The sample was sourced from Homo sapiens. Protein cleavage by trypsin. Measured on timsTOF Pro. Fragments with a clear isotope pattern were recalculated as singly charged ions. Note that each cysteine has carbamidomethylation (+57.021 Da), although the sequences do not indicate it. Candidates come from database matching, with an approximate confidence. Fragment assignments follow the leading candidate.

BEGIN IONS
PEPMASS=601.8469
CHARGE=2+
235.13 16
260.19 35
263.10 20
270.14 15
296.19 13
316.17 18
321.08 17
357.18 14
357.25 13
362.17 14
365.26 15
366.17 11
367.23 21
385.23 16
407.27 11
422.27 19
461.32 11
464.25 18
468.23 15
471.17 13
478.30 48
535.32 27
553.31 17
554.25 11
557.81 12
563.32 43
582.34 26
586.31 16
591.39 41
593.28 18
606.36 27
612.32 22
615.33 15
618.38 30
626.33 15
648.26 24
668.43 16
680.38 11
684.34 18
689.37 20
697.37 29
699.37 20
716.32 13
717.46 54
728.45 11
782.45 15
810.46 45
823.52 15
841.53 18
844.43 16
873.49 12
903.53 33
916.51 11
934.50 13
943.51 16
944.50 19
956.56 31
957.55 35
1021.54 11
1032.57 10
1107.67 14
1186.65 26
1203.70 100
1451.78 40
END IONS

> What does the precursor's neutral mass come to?
1201.679 Da, obtained as 2 × (m/z − 1.00728).

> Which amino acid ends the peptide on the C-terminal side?
Lysine (K).

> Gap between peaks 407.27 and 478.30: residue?
Here the gap is 71.03, a match for alanine (A) with its residue mass of 71.04.

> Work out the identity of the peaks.
260.19 = y2 +LK; 407.27 = y3 +F; 478.30 = y4 +A; 591.39 = y5 +L; 296.19 = y5^2+; 728.45 = y6 +H; 841.53 = y7 +I; 956.56 = y8 +D; 362.17 = b3 +VFD; 612.32 = b5 +IH; 943.51 = b8 +LAF

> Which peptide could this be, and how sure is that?
1) VFDIHLAFLK [0.90]

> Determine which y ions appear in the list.
y2, y3, y4, y5, y6, y7 and y8.